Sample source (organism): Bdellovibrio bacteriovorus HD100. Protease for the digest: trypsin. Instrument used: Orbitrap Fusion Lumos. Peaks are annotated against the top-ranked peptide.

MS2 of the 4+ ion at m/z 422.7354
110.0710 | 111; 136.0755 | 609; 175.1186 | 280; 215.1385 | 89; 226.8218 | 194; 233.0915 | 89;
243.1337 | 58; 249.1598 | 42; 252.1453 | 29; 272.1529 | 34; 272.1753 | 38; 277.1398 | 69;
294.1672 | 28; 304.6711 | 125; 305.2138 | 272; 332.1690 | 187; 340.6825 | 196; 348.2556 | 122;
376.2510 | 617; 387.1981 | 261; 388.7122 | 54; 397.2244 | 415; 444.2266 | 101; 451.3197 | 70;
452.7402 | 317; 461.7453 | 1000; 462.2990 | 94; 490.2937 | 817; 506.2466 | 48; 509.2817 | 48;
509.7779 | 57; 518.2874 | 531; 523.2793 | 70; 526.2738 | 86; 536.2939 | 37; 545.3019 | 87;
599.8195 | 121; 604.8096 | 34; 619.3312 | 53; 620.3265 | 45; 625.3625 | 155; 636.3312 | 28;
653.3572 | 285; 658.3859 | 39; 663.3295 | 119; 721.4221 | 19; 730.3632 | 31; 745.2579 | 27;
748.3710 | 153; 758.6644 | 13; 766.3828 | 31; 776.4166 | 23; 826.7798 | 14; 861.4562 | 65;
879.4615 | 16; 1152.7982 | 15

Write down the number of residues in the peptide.
It has 11 residues.

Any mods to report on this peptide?
Yep: a TMTpro tag on the N-terminus.

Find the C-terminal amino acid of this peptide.
The residue is arginine (R).

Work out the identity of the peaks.
| m/z | ion |
|---|---|
| 175.1186 | y1 |
| 387.1981 | y3 |
| 272.1529 | y4^2+ |
| 340.6825 | y5^2+ |
| 397.2244 | y6^2+ |
| 461.7453 | y7^2+ |
| 518.2874 | y8^2+ |
| 599.8195 | y9^2+ |
| 376.2510 | b1 |
| 490.2937 | b2 |
| 653.3572 | b3 |
| 526.2738 | y4-NH3 |
| 663.3295 | y5-NH3 |
| 332.1690 | y5-NH3^2+ |
| 776.4166 | y6-NH3 |
| 388.7122 | y6-NH3^2+ |
| 452.7402 | y7-H2O^2+ |
| 509.2817 | y8-H2O^2+ |
| 509.7779 | y8-NH3^2+ |
| 636.3312 | b3-NH3 |
| 348.2556 | a1 |
| 462.2990 | a2 |
| 625.3625 | a3 |
| 215.1385 | int. LE-CO |
| 243.1337 | int. LE |
| 294.1672 | int. HR |
| 506.2466 | int. HRPD |
| 536.2939 | int. EIHR |
| 110.0710 | immonium H |
| 136.0755 | immonium Y |
| 305.2138 | cleaved tag |

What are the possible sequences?
1) [+304.2071]-ANYLEIHRPDR (prob. 99%)